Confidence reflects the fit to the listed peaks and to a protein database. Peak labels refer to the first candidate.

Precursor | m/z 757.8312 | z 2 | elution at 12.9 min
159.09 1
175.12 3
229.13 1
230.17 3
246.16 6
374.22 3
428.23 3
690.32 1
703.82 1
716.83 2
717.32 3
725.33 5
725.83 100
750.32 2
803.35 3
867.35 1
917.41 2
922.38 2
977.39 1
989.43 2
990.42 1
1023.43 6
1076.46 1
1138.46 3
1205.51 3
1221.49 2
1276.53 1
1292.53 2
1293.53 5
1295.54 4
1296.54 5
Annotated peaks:
- 159.09: imm. W
- 175.12: y1
- 229.13: y2-NH3
- 230.17: intact tag
- 246.16: y2
- 428.23: b2-CH4SO
- 725.83: prec-CH4SO(2+)
- 803.35: b5-CH4SO
- 867.35: b5
- 922.38: y7
- 989.43: b6-CH4SO
- 1023.43: y8
- 1076.46: b7-CH4SO
- 1138.46: y9
- 1205.51: b8-CH4SO
Leading candidate: (tmt)-M(ox)DTC(cam)NWSEAR [probable, 90%]
Theoretical neutral mass: 1513.6493 Da
Precursor mass error: -0.9 ppm
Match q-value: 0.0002
Source protein: Elongation factor 1-alpha (CTHT_0012210, G0S136)
Protein's organism: Chaetomium thermophilum
Residues the ladder does not order: C4-N5, W6-E8

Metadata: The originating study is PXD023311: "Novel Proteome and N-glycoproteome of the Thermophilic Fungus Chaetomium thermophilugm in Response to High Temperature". The analysed material came from Thermochaetoides thermophila. The study asks how the thermophilic fungus Chaetomium thermophilum adapts to high temperature. Mycelia grown for 3 days at the minimum, optimum and maximum growth temperatures (30, 50 and 55 °C) were compared by TMT-labelled quantitative proteomics and HILIC-enriched N-glycoproteomics. Conditions of this sample: strain: CGMCC 3.17990; material: mycelium; medium: CCM medium; time: 3 days growth; temperature: 30, 50 and 55 °C mixed in one TMT set; fraction: 10. Enzyme used for proteolysis: trypsin. Acquisition details: instrument Q Exactive Plus, fragmentation HCD.